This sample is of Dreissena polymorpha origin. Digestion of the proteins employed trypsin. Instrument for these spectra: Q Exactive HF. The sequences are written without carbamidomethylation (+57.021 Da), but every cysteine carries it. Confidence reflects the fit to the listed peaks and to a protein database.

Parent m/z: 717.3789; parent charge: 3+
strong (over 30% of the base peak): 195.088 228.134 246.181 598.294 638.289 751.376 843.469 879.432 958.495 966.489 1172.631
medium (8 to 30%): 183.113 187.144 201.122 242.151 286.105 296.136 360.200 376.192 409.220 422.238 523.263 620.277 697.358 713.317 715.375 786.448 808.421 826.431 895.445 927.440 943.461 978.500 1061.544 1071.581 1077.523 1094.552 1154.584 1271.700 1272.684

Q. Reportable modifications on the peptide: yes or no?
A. No reportable modification.

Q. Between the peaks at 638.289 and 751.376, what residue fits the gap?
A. Gap of 113.087 observed, consistent with residue mass 113.084 for leucine or isoleucine (L/I).

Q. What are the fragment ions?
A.
246.18 → y2
786.45 → y7
843.47 → y8
422.24 → y8^2
958.50 → y9
1071.58 → y10
1172.63 → y11
1271.70 → y12
195.09 → b2
296.14 → b3
409.22 → b4
523.26 → b5
638.29 → b6
751.38 → b7
376.19 → b7^2
879.43 → b8
978.50 → b9
620.28 → b6-H2O
1061.54 → b10-H2O
183.11 → internal VT-H2O
201.12 → internal VT
228.13 → internal LN
242.15 → internal IQ

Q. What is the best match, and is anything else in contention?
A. HGTLNDIQVTIDGPARTDVK
Match confidence: 99%

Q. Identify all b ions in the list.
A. b2, b3, b4, b5, b6, b7, b8 and b9.

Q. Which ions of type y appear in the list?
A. y2, y7, y8, y9, y10, y11 and y12.